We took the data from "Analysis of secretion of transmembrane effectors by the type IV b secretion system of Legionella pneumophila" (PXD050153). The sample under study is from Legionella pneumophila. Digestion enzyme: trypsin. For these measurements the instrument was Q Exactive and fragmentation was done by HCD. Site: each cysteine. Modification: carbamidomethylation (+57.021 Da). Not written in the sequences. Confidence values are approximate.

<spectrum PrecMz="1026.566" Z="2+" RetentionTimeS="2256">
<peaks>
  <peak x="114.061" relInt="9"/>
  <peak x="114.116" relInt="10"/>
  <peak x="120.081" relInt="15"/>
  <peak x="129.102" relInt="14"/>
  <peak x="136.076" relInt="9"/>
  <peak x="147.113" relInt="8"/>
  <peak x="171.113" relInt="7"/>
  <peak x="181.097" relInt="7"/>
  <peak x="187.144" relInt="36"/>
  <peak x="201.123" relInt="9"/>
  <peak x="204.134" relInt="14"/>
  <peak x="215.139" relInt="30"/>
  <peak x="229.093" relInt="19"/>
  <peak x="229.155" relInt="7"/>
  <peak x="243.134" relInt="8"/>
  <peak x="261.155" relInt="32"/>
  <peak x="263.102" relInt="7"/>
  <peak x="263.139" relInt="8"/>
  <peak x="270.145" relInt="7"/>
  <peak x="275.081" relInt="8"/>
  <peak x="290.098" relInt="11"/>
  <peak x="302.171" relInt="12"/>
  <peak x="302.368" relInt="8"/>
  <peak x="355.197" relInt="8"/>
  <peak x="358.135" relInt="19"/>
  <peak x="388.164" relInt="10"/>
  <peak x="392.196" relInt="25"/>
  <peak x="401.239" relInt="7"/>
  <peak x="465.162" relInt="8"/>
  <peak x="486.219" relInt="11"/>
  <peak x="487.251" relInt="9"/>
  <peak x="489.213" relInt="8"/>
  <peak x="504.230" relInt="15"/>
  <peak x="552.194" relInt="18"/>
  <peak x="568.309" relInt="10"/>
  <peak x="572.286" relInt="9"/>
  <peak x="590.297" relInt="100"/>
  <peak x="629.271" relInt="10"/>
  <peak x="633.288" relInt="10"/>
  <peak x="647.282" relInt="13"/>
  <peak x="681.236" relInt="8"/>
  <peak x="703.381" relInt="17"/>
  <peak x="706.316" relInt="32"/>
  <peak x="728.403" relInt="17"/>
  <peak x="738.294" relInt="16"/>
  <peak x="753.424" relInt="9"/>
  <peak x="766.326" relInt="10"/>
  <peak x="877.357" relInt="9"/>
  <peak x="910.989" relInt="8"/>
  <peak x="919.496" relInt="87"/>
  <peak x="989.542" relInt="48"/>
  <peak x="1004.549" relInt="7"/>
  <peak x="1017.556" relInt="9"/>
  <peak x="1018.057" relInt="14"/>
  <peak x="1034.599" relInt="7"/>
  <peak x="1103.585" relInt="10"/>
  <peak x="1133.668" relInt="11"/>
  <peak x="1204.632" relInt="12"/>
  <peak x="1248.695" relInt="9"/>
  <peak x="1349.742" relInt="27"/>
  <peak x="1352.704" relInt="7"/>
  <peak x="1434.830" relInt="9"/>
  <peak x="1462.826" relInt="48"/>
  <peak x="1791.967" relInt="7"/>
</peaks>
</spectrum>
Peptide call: TLPGIDRPAIVSELPTMGGK
Probability correct: 99%
Other contenders: none found
Mods: none; Formula: C90H154N24O28S; Intensity explained: 54%; Bonds covered: 11 of 19; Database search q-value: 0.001; Protein: Phosphate acyltransferase (plsX, Q5ZVP8); Residues the ladder does not order: T1-L2, P3-D6, P8-I10, S12-E13, P15-T16
Assigned peaks: y1-H2O+ (129.102); y1+ (147.113); internal GI (171.113); a2+ (187.144); y2+ (204.134); b2+ (215.139); internal EL (243.134); y3+ (261.155); y4+ (392.196); y6-H2O+ (572.286); y6+ (590.297); y7+ (703.381); y14++ (728.403); b7+ (753.424); y18-NH3++ (910.989); y18++ (919.496); parent-H2O++ (1017.556); parent-NH3++ (1018.057); b10+ (1034.599); b11+ (1133.668); b13+ (1349.742); a14+ (1434.830); b14+ (1462.826); b17+ (1791.967)